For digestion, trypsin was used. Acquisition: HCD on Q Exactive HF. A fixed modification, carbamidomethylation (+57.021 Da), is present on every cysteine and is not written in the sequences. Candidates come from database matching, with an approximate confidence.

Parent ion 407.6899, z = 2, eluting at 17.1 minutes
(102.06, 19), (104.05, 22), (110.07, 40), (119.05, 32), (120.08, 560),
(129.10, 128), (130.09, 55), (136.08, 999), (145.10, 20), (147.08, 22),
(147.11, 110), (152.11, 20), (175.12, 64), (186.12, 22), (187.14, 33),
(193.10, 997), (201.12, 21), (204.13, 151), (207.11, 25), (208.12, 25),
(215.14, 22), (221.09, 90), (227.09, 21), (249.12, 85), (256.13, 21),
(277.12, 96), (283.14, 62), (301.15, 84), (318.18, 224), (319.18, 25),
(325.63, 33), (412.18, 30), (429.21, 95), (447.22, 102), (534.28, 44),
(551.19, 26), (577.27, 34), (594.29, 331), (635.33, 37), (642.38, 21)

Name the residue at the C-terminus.
Lysine, symbol K.

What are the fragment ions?
m/z 147.11: y1 +K
m/z 204.13: y2 +G
m/z 318.18: y3 +N
m/z 447.22: y4 +E
m/z 594.29: y5 +F
m/z 221.09: b2 +GY
m/z 129.10: y1-H2O
m/z 130.09: y1-NH3
m/z 186.12: y2-H2O
m/z 301.15: y3-NH3
m/z 429.21: y4-H2O
m/z 193.10: a2
m/z 249.12: internal-FE-CO
m/z 277.12: internal-FE
m/z 102.06: imm E
m/z 120.08: imm F
m/z 136.08: imm Y

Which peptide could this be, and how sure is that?
GYFENGK, probability 0.99

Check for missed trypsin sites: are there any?
Count: 0.